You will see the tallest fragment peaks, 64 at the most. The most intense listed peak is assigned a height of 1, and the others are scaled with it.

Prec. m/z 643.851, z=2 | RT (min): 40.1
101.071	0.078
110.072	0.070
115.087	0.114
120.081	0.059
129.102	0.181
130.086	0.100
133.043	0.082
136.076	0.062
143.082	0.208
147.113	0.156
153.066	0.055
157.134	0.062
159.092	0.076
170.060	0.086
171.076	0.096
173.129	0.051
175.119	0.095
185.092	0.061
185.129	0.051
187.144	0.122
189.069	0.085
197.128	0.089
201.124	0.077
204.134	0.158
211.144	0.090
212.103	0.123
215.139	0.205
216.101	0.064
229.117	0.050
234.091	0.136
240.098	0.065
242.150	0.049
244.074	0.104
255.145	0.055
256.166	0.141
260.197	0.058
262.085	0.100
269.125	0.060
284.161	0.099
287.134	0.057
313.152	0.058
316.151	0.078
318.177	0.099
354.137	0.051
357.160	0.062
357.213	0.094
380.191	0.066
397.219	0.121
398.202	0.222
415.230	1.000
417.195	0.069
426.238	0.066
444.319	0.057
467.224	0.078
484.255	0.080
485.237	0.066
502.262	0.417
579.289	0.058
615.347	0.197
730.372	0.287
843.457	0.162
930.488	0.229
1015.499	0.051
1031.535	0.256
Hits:
1. AAITSLDLSPNGK	99%
Chemical formula: C55H95N15O20
Cleavages seen: 11 of 12
Residues the ladder does not order: none
Peak assignments: 115.09 -> a2, 129.10 -> y1-H2O, 130.09 -> y1-NH3, 143.08 -> b2, 147.11 -> y1, 157.13 -> AI-CO internal, 173.13 -> SL-CO internal, 185.09 -> SP internal, 185.13 -> AI internal, 187.14 -> IT-CO internal, 197.13 -> IT-H2O internal, 201.12 -> SL internal, 204.13 -> y2, 212.10 -> PN internal, 215.14 -> IT internal, 229.12 -> LD internal, 256.17 -> b3, 269.13 -> PNG internal, 316.15 -> SLD internal, 318.18 -> y3, 357.21 -> b4, 397.22 -> y4-H2O, 398.20 -> y4-NH3, 415.23 -> y4, 417.20 -> TSLD internal, 426.24 -> b5-H2O, 484.26 -> y5-H2O, 485.24 -> y5-NH3, 502.26 -> y5, 615.35 -> y6, 730.37 -> y7, 843.46 -> y8, 930.49 -> y9, 1031.54 -> y10

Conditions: Species of origin: Homo sapiens. Recorded for this sample: material: purified centrosomes; extract: centrosome fraction; method: nanoLC-MS/MS, Q Exactive. The proteins had been digested by trypsin. Ion dissociation was performed by HCD.